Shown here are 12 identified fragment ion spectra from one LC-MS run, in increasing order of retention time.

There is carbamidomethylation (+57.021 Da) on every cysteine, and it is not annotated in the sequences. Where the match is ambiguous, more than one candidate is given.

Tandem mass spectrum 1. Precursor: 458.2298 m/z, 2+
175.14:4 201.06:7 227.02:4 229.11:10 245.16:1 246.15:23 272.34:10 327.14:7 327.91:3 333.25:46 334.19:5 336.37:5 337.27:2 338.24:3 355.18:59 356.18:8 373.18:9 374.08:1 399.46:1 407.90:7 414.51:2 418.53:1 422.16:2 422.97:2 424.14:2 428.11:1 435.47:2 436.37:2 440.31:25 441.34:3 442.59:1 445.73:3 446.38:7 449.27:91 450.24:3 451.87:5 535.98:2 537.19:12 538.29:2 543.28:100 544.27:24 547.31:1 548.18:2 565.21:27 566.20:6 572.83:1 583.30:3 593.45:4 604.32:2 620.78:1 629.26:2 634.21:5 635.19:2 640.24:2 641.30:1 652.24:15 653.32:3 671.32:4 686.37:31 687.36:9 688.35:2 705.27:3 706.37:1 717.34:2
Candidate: EDQPLSAR
How sure: confident
Next best: nothing close
Error: -0.8 ppm
Order not fixed by the main ion series: E1-D2
Fragment assignments:
175.14 4 y1
201.06 7 ?
227.02 4 b2-18
229.11 10 y2-17
245.16 1 ?
246.15 23 y2
272.34 10 y5^2+
327.14 7 ?
327.91 3 ?
333.25 46 y3
334.19 5 ?
336.37 5 y6^2+
337.27 2 ?
338.24 3 ?
355.18 59 b3-18
356.18 8 ?
373.18 9 b3
374.08 1 b3 iso1
399.46 1 ?
407.90 7 ?
414.51 2 ?
418.53 1 ?
422.16 2 ?
422.97 2 ?
424.14 2 ?
428.11 1 ?
435.47 2 ?
436.37 2 ?
440.31 25 ?
441.34 3 ?
442.59 1 ?
445.73 3 ?
446.38 7 y4
449.27 91 parent-18^2+
450.24 3 ?
451.87 5 ?
535.98 2 ?
537.19 12 ?
538.29 2 ?
543.28 100 y5
544.27 24 y5 iso1
547.31 1 ?
548.18 2 ?
565.21 27 b5-18
566.20 6 ?
572.83 1 ?
583.30 3 b5
593.45 4 ?
604.32 2 ?
620.78 1 ?
629.26 2 ?
634.21 5 ?
635.19 2 ?
640.24 2 ?
641.30 1 ?
652.24 15 b6-18
653.32 3 ?
671.32 4 y6
686.37 31 ?
687.36 9 ?
688.35 2 ?
705.27 3 ?
706.37 1 ?
717.34 2 ?

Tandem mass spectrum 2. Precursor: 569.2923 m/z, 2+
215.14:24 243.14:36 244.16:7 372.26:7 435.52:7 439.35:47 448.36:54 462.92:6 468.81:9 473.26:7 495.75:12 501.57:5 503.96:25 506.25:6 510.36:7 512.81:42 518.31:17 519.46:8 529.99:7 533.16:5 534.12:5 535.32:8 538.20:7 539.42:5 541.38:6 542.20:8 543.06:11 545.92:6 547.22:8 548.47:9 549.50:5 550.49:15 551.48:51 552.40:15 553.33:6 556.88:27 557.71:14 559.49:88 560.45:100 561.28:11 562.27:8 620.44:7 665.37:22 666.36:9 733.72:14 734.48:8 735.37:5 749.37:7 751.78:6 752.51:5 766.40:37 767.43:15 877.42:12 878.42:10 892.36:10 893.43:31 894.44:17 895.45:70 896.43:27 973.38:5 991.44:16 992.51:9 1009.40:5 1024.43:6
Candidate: LEETFNKEK
How sure: confident
Next best: nothing close
Error: -1.1 ppm
Order not fixed by the main ion series: N6-E8
Fragment assignments:
215.14 24 a2
243.14 36 b2
244.16 7 ?
372.26 7 b3
435.52 7 ?
439.35 47 y7-18^2+
448.36 54 y7^2+
462.92 6 ?
468.81 9 ?
473.26 7 b4
495.75 12 ?
501.57 5 ?
503.96 25 ?
506.25 6 ?
510.36 7 ?
512.81 42 y8^2+
518.31 17 y4
519.46 8 y4 iso1
529.99 7 ?
533.16 5 ?
534.12 5 ?
535.32 8 ?
538.20 7 ?
539.42 5 ?
541.38 6 ?
542.20 8 ?
543.06 11 ?
545.92 6 ?
547.22 8 ?
548.47 9 ?
549.50 5 ?
550.49 15 ?
551.48 51 ?
552.40 15 ?
553.33 6 ?
556.88 27 ?
557.71 14 ?
559.49 88 ?
560.45 100 parent-18^2+
561.28 11 ?
562.27 8 ?
620.44 7 b5
665.37 22 y5
666.36 9 y5 iso1
733.72 14 ?
734.48 8 ?
735.37 5 ?
749.37 7 y6-17
751.78 6 ?
752.51 5 ?
766.40 37 y6
767.43 15 y6 iso1
877.42 12 y7-18
878.42 10 ?
892.36 10 ?
893.43 31 ?
894.44 17 ?
895.45 70 y7
896.43 27 y7 iso1
973.38 5 b8-18
991.44 16 b8
992.51 9 b8 iso1
1009.40 5 ?
1024.43 6 y8

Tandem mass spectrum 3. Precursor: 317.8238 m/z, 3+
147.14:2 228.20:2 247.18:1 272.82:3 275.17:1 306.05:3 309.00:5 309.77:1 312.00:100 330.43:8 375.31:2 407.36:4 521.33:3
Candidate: EYDHLFK
How sure: probable
Next best: nothing close
Error: -0.2 ppm
Taxon: Magallana gigas
Order not fixed by the main ion series: E1-Y2, L5-F6
Fragment assignments:
147.14 2 y1
228.20 2 ?
247.18 1 ?
272.82 3 y4^2+
275.17 1 ?
306.05 3 ?
309.00 5 ?
309.77 1 ?
312.00 100 parent-18^3+
330.43 8 y5^2+
375.31 2 ?
407.36 4 y3
521.33 3 ?

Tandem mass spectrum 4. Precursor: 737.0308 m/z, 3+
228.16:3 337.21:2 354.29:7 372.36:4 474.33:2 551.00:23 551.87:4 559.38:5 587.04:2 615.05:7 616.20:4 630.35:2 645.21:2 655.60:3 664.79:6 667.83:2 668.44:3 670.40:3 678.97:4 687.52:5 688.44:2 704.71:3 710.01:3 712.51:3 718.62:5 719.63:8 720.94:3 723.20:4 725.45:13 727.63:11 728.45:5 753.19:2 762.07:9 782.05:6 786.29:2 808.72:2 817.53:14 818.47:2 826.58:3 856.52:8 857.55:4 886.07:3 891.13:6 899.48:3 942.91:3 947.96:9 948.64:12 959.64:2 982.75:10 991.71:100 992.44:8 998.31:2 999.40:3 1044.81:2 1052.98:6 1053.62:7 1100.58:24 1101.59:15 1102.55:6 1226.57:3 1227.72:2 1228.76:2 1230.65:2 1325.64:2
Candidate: NLSNFAVEGDKM(+15.99)TVQPSVEK
How sure: probable
Next best: nothing close
Error: -1.2 ppm
Order not fixed by the main ion series: N1-L2, V7-E8, G9-T13, Q15-K20
Fragment assignments:
228.16 3 b2
337.21 2 ?
354.29 7 ?
372.36 4 ?
474.33 2 ?
551.00 23 ?
551.87 4 ?
559.38 5 ?
587.04 2 ?
615.05 7 ?
616.20 4 ?
630.35 2 ?
645.21 2 ?
655.60 3 ?
664.79 6 ?
667.83 2 y12^2+
668.44 3 ?
670.40 3 ?
678.97 4 ?
687.52 5 y6
688.44 2 y6 iso1
704.71 3 ?
710.01 3 ?
712.51 3 b13^2+
718.62 5 ?
719.63 8 ?
720.94 3 ?
723.20 4 ?
725.45 13 ?
727.63 11 ?
728.45 5 ?
753.19 2 ?
762.07 9 b14^2+
782.05 6 y14^2+
786.29 2 y7
808.72 2 ?
817.53 14 y15^2+
818.47 2 ?
826.58 3 ?
856.52 8 ?
857.55 4 ?
886.07 3 ?
891.13 6 y16^2+
899.48 3 ?
942.91 3 ?
947.96 9 y17^2+
948.64 12 ?
959.64 2 ?
982.75 10 y18-18^2+
991.71 100 y18^2+
992.44 8 ?
998.31 2 ?
999.40 3 ?
1044.81 2 ?
1052.98 6 ?
1053.62 7 ?
1100.58 24 ?
1101.59 15 ?
1102.55 6 ?
1226.57 3 ?
1227.72 2 ?
1228.76 2 ?
1230.65 2 ?
1325.64 2 ?

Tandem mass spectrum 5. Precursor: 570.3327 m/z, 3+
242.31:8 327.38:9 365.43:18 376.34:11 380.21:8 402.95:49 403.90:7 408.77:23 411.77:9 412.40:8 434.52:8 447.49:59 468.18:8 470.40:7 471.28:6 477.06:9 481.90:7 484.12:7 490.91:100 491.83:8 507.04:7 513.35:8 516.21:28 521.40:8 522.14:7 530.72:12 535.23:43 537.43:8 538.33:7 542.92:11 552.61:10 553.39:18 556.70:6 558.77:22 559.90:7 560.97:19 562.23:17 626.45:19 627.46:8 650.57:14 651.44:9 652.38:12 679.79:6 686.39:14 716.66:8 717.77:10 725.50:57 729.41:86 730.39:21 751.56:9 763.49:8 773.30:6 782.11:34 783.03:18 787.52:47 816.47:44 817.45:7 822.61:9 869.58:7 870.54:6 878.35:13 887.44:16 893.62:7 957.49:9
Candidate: KIPVVITAASPEDIQK
How sure: confident
Next best: nothing close
Error: -0.5 ppm
Order not fixed by the main ion series: K1-I2, P3-V5, P11-Q15
Fragment assignments:
242.31 8 b2
327.38 9 ?
365.43 18 y6^2+
376.34 11 b7^2+
380.21 8 ?
402.95 49 b8-18^2+
403.90 7 ?
408.77 23 y7^2+
411.77 9 b8^2+
412.40 8 ?
434.52 8 ?
447.49 59 b9^2+
468.18 8 ?
470.40 7 ?
471.28 6 ?
477.06 9 ?
481.90 7 b10-18^2+
484.12 7 ?
490.91 100 b10^2+
491.83 8 ?
507.04 7 ?
513.35 8 ?
516.21 28 ?
521.40 8 ?
522.14 7 ?
530.72 12 ?
535.23 43 ?
537.43 8 b5
538.33 7 ?
542.92 11 ?
552.61 10 ?
553.39 18 ?
556.70 6 ?
558.77 22 ?
559.90 7 ?
560.97 19 ?
562.23 17 ?
626.45 19 ?
627.46 8 ?
650.57 14 b6
651.44 9 ?
652.38 12 ?
679.79 6 ?
686.39 14 ?
716.66 8 ?
717.77 10 ?
725.50 57 ?
729.41 86 y6
730.39 21 y6 iso1
751.56 9 b7
763.49 8 ?
773.30 6 ?
782.11 34 b15^2+
783.03 18 ?
787.52 47 ?
816.47 44 y7
817.45 7 y7 iso1
822.61 9 b8
869.58 7 ?
870.54 6 ?
878.35 13 ?
887.44 16 y8
893.62 7 b9
957.49 9 ?

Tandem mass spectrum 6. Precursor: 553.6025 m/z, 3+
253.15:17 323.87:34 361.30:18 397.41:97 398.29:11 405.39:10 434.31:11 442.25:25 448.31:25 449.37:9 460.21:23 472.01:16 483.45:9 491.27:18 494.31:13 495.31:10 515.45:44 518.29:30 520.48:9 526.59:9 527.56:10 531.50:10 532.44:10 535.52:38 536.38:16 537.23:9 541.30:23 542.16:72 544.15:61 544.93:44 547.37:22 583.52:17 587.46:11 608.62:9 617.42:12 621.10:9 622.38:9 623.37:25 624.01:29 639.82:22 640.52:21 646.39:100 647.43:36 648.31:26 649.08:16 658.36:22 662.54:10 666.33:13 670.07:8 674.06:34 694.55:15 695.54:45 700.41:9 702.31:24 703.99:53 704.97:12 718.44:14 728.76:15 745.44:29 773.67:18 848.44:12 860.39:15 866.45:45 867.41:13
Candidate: DHQISLGDFPDMKR
How sure: confident
Next best: nothing close
Error: -1.5 ppm
Taxon: Magallana gigas
Order not fixed by the main ion series: S5-L6, G7-D8, P10-D11, M12-R14
Fragment assignments:
253.15 17 b2
323.87 34 y5^2+
361.30 18 ?
397.41 97 y6^2+
398.29 11 ?
405.39 10 ?
434.31 11 y3
442.25 25 ?
448.31 25 ?
449.37 9 ?
460.21 23 ?
472.01 16 ?
483.45 9 y8^2+
491.27 18 ?
494.31 13 b4
495.31 10 ?
515.45 44 y13^3+
518.29 30 ?
520.48 9 ?
526.59 9 ?
527.56 10 ?
531.50 10 ?
532.44 10 ?
535.52 38 ?
536.38 16 ?
537.23 9 ?
541.30 23 ?
542.16 72 ?
544.15 61 ?
544.93 44 ?
547.37 22 ?
583.52 17 y10^2+
587.46 11 ?
608.62 9 ?
617.42 12 ?
621.10 9 ?
622.38 9 ?
623.37 25 ?
624.01 29 ?
639.82 22 y11^2+
640.52 21 ?
646.39 100 y5
647.43 36 y5 iso1
648.31 26 ?
649.08 16 ?
658.36 22 ?
662.54 10 ?
666.33 13 ?
670.07 8 ?
674.06 34 ?
694.55 15 ?
695.54 45 ?
700.41 9 ?
702.31 24 ?
703.99 53 y12^2+
704.97 12 ?
718.44 14 ?
728.76 15 ?
745.44 29 ?
773.67 18 ?
848.44 12 ?
860.39 15 ?
866.45 45 b8
867.41 13 b8 iso1

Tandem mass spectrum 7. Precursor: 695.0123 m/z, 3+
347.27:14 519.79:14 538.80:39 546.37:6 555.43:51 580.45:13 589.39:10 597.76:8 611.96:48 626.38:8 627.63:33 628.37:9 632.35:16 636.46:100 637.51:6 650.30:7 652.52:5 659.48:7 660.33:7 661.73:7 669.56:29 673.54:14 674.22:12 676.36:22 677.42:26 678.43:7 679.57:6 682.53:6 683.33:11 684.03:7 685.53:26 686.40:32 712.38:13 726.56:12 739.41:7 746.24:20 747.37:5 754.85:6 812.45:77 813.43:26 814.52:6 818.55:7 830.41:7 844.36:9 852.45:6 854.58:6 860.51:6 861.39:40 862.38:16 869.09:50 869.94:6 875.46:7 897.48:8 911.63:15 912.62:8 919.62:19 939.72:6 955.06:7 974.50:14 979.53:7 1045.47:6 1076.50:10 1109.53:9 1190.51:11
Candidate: ARPMADGLPEAIDNGDITAR
How sure: confident
Next best: nothing close
Error: -0.6 ppm
Order not fixed by the main ion series: A1-L8, P9-E10, D16-I17, T18-A19
Fragment assignments:
347.27 14 y3
519.79 14 b10^2+
538.80 39 ?
546.37 6 b11-18^2+
555.43 51 b11^2+
580.45 13 ?
589.39 10 ?
597.76 8 ?
611.96 48 b12^2+
626.38 8 ?
627.63 33 ?
628.37 9 ?
632.35 16 y6
636.46 100 y12^2+
637.51 6 ?
650.30 7 ?
652.52 5 ?
659.48 7 ?
660.33 7 b13-18^2+
661.73 7 ?
669.56 29 b13^2+
673.54 14 ?
674.22 12 ?
676.36 22 ?
677.42 26 ?
678.43 7 ?
679.57 6 ?
682.53 6 ?
683.33 11 ?
684.03 7 ?
685.53 26 ?
686.40 32 ?
712.38 13 y14-18^2+
726.56 12 b14^2+
739.41 7 ?
746.24 20 ?
747.37 5 ?
754.85 6 b15^2+
812.45 77 b8 or b16^2+
813.43 26 ?
814.52 6 ?
818.55 7 ?
830.41 7 ?
844.36 9 y8-17
852.45 6 ?
854.58 6 ?
860.51 6 ?
861.39 40 y8
862.38 16 y8 iso1
869.09 50 b17^2+
869.94 6 ?
875.46 7 ?
897.48 8 ?
911.63 15 ?
912.62 8 ?
919.62 19 b18^2+ or y18-18^2+
939.72 6 ?
955.06 7 b19^2+
974.50 14 y9
979.53 7 ?
1045.47 6 y10
1076.50 10 ?
1109.53 9 b11
1190.51 11 ?

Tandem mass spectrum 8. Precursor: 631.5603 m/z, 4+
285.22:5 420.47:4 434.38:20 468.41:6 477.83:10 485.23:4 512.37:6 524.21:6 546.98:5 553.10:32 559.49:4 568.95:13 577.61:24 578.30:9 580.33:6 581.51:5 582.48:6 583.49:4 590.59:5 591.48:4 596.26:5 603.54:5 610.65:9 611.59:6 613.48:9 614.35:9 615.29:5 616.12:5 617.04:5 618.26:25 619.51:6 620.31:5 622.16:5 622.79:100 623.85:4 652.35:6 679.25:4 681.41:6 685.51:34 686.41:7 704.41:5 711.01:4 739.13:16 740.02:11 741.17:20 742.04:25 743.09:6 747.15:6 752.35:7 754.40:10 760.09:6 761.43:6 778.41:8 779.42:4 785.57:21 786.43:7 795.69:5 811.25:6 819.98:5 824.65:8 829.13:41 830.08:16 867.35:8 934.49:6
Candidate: FHPLSDGLSSLDESSGDKLVEYK
How sure: confident
Next best: nothing close
Error: -2.2 ppm
Order not fixed by the main ion series: F1-H2, P3-G7, D12-K23
Fragment assignments:
285.22 5 b2
420.47 4 ?
434.38 20 b8^2+
468.41 6 ?
477.83 10 b9^2+
485.23 4 ?
512.37 6 ?
524.21 6 ?
546.98 5 ?
553.10 32 y15^3+
559.49 4 ?
568.95 13 b11-18^2+
577.61 24 b11^2+
578.30 9 ?
580.33 6 ?
581.51 5 ?
582.48 6 ?
583.49 4 ?
590.59 5 ?
591.48 4 ?
596.26 5 ?
603.54 5 ?
610.65 9 ?
611.59 6 ?
613.48 9 ?
614.35 9 ?
615.29 5 ?
616.12 5 ?
617.04 5 ?
618.26 25 ?
619.51 6 ?
620.31 5 ?
622.16 5 ?
622.79 100 ?
623.85 4 ?
652.35 6 ?
679.25 4 ?
681.41 6 ?
685.51 34 y12^2+
686.41 7 ?
704.41 5 ?
711.01 4 ?
739.13 16 ?
740.02 11 ?
741.17 20 ?
742.04 25 y13^2+
743.09 6 ?
747.15 6 ?
752.35 7 ?
754.40 10 b7
760.09 6 ?
761.43 6 y6-18
778.41 8 ?
779.42 4 ?
785.57 21 y14^2+
786.43 7 ?
795.69 5 ?
811.25 6 ?
819.98 5 ?
824.65 8 ?
829.13 41 y15^2+
830.08 16 ?
867.35 8 b8
934.49 6 ?

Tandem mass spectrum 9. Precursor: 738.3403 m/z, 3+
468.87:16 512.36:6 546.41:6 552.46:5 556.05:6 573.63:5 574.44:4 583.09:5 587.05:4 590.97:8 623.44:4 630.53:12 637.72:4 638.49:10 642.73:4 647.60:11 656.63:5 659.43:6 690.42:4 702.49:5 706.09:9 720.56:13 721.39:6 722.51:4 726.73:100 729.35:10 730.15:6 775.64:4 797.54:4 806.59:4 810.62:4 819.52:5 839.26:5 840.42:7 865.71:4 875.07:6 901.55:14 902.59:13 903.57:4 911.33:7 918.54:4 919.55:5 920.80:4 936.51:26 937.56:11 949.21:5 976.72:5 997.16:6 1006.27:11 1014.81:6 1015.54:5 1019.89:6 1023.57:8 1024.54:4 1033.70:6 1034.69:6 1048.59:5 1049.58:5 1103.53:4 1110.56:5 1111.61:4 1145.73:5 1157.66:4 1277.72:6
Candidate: ALDFENLNDASSPGEFLMDK
How sure: probable
Next best: nothing close
Error: -0.2 ppm
Order not fixed by the main ion series: A1-E5, N8-A10, P13-K20
Fragment assignments:
468.87 16 y8^2+
512.36 6 ?
546.41 6 ?
552.46 5 ?
556.05 6 y10^2+
573.63 5 ?
574.44 4 ?
583.09 5 ?
587.05 4 ?
590.97 8 ?
623.44 4 ?
630.53 12 b12-18^2+
637.72 4 ?
638.49 10 ?
642.73 4 ?
647.60 11 ?
656.63 5 ?
659.43 6 ?
690.42 4 b6
702.49 5 ?
706.09 9 y13^2+
720.56 13 ?
721.39 6 ?
722.51 4 ?
726.73 100 ?
729.35 10 ?
730.15 6 ?
775.64 4 ?
797.54 4 ?
806.59 4 ?
810.62 4 ?
819.52 5 y15^2+
839.26 5 ?
840.42 7 ?
865.71 4 ?
875.07 6 ?
901.55 14 ?
902.59 13 ?
903.57 4 ?
911.33 7 ?
918.54 4 y8-18
919.55 5 ?
920.80 4 ?
936.51 26 y8
937.56 11 y8 iso1
949.21 5 ?
976.72 5 ?
997.16 6 ?
1006.27 11 ?
1014.81 6 ?
1015.54 5 ?
1019.89 6 ?
1023.57 8 y9
1024.54 4 y9 iso1
1033.70 6 ?
1034.69 6 ?
1048.59 5 ?
1049.58 5 ?
1103.53 4 b10
1110.56 5 y10
1111.61 4 ?
1145.73 5 ?
1157.66 4 ?
1277.72 6 b12

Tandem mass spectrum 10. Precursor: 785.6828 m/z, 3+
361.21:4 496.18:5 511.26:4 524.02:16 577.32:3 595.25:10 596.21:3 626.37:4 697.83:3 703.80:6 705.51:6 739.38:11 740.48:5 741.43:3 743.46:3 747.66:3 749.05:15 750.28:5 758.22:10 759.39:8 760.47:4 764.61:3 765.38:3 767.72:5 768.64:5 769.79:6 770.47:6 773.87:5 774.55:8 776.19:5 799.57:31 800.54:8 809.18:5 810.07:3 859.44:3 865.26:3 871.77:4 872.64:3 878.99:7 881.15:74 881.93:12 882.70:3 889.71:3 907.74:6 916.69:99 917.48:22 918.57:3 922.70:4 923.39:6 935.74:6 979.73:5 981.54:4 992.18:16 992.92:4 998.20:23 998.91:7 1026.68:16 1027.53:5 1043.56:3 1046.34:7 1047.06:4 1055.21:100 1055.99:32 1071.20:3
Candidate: DMGGYAYTSDFTHAVIDNLQH
How sure: confident
Next best: nothing close
Error: -0.3 ppm
Order not fixed by the main ion series: D1-M2, S9-V15, N18-H21
Fragment assignments:
361.21 4 b4
496.18 5 ?
511.26 4 y4
524.02 16 b5 or y9^2+
577.32 3 ?
595.25 10 b6
596.21 3 b6 iso1
626.37 4 y5
697.83 3 ?
703.80 6 ?
705.51 6 ?
739.38 11 y6
740.48 5 y6 iso1
741.43 3 ?
743.46 3 ?
747.66 3 ?
749.05 15 y13^2+
750.28 5 ?
758.22 10 b7
759.39 8 ?
760.47 4 ?
764.61 3 ?
765.38 3 ?
767.72 5 ?
768.64 5 ?
769.79 6 ?
770.47 6 ?
773.87 5 ?
774.55 8 ?
776.19 5 ?
799.57 31 y14^2+
800.54 8 ?
809.18 5 ?
810.07 3 ?
859.44 3 ?
865.26 3 ?
871.77 4 ?
872.64 3 ?
878.99 7 ?
881.15 74 y15^2+
881.93 12 ?
882.70 3 ?
889.71 3 ?
907.74 6 ?
916.69 99 y16^2+
917.48 22 ?
918.57 3 ?
922.70 4 ?
923.39 6 ?
935.74 6 ?
979.73 5 ?
981.54 4 ?
992.18 16 ?
992.92 4 ?
998.20 23 y17^2+
998.91 7 ?
1026.68 16 y18^2+
1027.53 5 ?
1043.56 3 ?
1046.34 7 ?
1047.06 4 ?
1055.21 100 y19^2+
1055.99 32 ?
1071.20 3 ?

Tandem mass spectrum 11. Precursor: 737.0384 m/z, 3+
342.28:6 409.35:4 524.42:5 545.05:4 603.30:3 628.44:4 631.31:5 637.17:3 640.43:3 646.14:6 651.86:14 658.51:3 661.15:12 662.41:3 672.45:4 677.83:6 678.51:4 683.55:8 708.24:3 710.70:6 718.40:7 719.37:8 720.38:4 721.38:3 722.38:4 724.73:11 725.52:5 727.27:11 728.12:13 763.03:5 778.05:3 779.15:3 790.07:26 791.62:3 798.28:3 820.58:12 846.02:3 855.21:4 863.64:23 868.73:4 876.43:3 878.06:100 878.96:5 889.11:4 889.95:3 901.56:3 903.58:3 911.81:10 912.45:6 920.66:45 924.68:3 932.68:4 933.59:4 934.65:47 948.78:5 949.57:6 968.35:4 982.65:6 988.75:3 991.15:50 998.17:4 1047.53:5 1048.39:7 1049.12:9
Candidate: IDLIDDAVVETEEAEALAHR
How sure: probable
Next best: nothing close
Error: +1.1 ppm
Order not fixed by the main ion series: I1-D2, E10-R20
Fragment assignments:
342.28 6 b3
409.35 4 ?
524.42 5 ?
545.05 4 ?
603.30 3 ?
628.44 4 y11^2+
631.31 5 ?
637.17 3 ?
640.43 3 ?
646.14 6 ?
651.86 14 ?
658.51 3 ?
661.15 12 y18^3+
662.41 3 ?
672.45 4 ?
677.83 6 ?
678.51 4 ?
683.55 8 ?
708.24 3 ?
710.70 6 ?
718.40 7 ?
719.37 8 ?
720.38 4 ?
721.38 3 ?
722.38 4 ?
724.73 11 ?
725.52 5 ?
727.27 11 y13^2+
728.12 13 ?
763.03 5 y14^2+
778.05 3 ?
779.15 3 ?
790.07 26 ?
791.62 3 ?
798.28 3 ?
820.58 12 y15^2+
846.02 3 ?
855.21 4 ?
863.64 23 ?
868.73 4 ?
876.43 3 ?
878.06 100 y16^2+
878.96 5 ?
889.11 4 ?
889.95 3 ?
901.56 3 ?
903.58 3 ?
911.81 10 ?
912.45 6 ?
920.66 45 ?
924.68 3 ?
932.68 4 ?
933.59 4 ?
934.65 47 y17^2+
948.78 5 ?
949.57 6 ?
968.35 4 ?
982.65 6 ?
988.75 3 ?
991.15 50 y18^2+
998.17 4 ?
1047.53 5 ?
1048.39 7 ?
1049.12 9 ?

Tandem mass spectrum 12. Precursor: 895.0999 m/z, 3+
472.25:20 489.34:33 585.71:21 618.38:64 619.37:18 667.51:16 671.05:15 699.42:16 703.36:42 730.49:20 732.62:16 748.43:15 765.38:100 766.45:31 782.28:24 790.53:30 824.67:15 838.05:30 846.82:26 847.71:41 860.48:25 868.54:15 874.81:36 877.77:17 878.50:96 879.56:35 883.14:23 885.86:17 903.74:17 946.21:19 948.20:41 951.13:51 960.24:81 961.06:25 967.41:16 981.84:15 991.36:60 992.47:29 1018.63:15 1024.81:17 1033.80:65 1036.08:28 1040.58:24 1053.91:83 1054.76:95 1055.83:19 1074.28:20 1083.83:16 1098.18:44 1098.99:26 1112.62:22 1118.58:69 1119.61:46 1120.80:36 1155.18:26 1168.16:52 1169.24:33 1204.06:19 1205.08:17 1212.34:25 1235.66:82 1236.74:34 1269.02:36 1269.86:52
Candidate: KISQSGEDMVEEMDLIIFENDLK
How sure: confident
Next best: nothing close
Error: +0.4 ppm
Order not fixed by the main ion series: K1-E7, D8-E12, M13-D14, D21-L22
Fragment assignments:
472.25 20 y4-17
489.34 33 y4
585.71 21 ?
618.38 64 y5
619.37 18 y5 iso1
667.51 16 b12^2+
671.05 15 ?
699.42 16 ?
703.36 42 ?
730.49 20 b7
732.62 16 ?
748.43 15 y6-17
765.38 100 y6
766.45 31 y6 iso1
782.28 24 ?
790.53 30 b14^2+
824.67 15 ?
838.05 30 b15-18^2+
846.82 26 b15^2+
847.71 41 ?
860.48 25 y7-18
868.54 15 ?
874.81 36 ?
877.77 17 ?
878.50 96 y7
879.56 35 y7 iso1
883.14 23 ?
885.86 17 ?
903.74 17 b16^2+
946.21 19 ?
948.20 41 ?
951.13 51 ?
960.24 81 b17^2+
961.06 25 ?
967.41 16 ?
981.84 15 ?
991.36 60 ?
992.47 29 ?
1018.63 15 ?
1024.81 17 ?
1033.80 65 b18^2+
1036.08 28 ?
1040.58 24 ?
1053.91 83 ?
1054.76 95 ?
1055.83 19 ?
1074.28 20 ?
1083.83 16 ?
1098.18 44 b19^2+
1098.99 26 ?
1112.62 22 ?
1118.58 69 ?
1119.61 46 ?
1120.80 36 ?
1155.18 26 b20^2+
1168.16 52 ?
1169.24 33 ?
1204.06 19 ?
1205.08 17 ?
1212.34 25 ?
1235.66 82 ?
1236.74 34 ?
1269.02 36 b22^2+
1269.86 52 ?

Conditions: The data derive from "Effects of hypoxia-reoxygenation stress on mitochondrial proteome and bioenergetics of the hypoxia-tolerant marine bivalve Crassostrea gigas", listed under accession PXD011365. The analysed material came from Magallana gigas. Recorded for this sample: material: gill mitochondria; extract: phosphoprotein-enriched mitochondrial proteins. Digestion protease: trypsin. Ions fragmented via CID. Expect fragment mass errors of up to 0.5 m/z.